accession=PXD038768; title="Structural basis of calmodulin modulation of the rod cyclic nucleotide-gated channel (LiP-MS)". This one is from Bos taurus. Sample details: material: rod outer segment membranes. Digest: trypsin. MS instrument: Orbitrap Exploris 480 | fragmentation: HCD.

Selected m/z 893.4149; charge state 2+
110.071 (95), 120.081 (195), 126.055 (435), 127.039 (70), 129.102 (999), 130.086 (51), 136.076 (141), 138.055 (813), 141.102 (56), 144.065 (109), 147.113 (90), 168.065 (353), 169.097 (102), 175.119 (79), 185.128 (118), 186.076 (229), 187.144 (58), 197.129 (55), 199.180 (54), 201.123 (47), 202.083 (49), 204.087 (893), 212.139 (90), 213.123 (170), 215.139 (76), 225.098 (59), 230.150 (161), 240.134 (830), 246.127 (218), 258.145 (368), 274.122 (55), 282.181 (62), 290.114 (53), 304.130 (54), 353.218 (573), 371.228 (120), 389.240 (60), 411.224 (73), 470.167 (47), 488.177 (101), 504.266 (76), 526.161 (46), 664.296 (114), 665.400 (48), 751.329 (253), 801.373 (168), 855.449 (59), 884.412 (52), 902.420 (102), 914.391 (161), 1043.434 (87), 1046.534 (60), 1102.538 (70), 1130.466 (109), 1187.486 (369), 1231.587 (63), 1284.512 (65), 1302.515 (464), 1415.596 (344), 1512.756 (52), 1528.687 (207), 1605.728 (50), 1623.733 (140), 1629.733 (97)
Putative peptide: (+57.02)-VTLLDGSEYSC(+57.02)DLEK
Confidence: likely
Also possible: none
Measured neutral mass: 1784.815 Da
Peak annotations: a1 (129.10), y1-17 (130.09), imm Y (136.08), y1 (147.11), int. TL-28 (187.14), int. TL-18 (197.13), int. TL (215.14), a2 (230.15), b2-18 (240.13), b2 (258.15), b3-18 (353.22), b3 (371.23), y3 (389.24), y4 (504.27), int. YSC(+57.02)D (526.16), y5 (664.30), y6 (751.33), p-18^2+ (884.41), y7 (914.39), y8 (1043.43), y9 (1130.47), y10 (1187.49), y11-18 (1284.51), y11 (1302.52), y12 (1415.60), y13 (1528.69), y14 (1629.73)